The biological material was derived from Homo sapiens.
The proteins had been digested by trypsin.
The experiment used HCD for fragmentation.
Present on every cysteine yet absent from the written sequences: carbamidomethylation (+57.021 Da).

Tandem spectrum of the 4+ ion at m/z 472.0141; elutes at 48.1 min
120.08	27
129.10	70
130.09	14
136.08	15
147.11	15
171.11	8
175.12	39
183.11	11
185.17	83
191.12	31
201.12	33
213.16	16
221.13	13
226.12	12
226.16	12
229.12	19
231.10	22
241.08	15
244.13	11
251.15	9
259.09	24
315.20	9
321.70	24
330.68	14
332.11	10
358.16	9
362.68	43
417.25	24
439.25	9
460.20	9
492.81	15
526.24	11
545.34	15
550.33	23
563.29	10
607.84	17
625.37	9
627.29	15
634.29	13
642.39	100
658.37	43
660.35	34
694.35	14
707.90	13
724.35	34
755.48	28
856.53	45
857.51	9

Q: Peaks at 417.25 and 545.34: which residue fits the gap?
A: Gap 128.09: lysine (K), residue mass 128.09.

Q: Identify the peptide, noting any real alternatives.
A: LVEEVTDDKTLPKLER
Probability correct: 99%

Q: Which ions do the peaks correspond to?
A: 642.39 = y5, 185.17 = a2, 856.53 = y7, 658.37 = y11²⁺, 175.12 = y1, 201.12 = internal-VT, 755.48 = y6, 417.25 = y3, 259.09 = internal-EE, 321.70 = y5²⁺, 550.33 = y9²⁺, 231.10 = internal-EE-CO, 229.12 = internal-VE, 607.84 = y10²⁺, 213.16 = b2, 492.81 = y8²⁺, 241.08 = internal-EE-H2O, 545.34 = y4, 707.90 = y12²⁺, 226.16 = internal-PK, 244.13 = internal-DK, 183.11 = internal-VT-H2O, 332.11 = internal-TDD, 460.20 = internal-TDDK, 439.25 = y11³⁺, 625.37 = y5-NH3, 358.16 = internal-VEE

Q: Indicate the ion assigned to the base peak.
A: The peak at m/z 642.39 belongs to y5, i.e. the last 5 residues (PKLER), charge 1+.

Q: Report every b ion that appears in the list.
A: b2.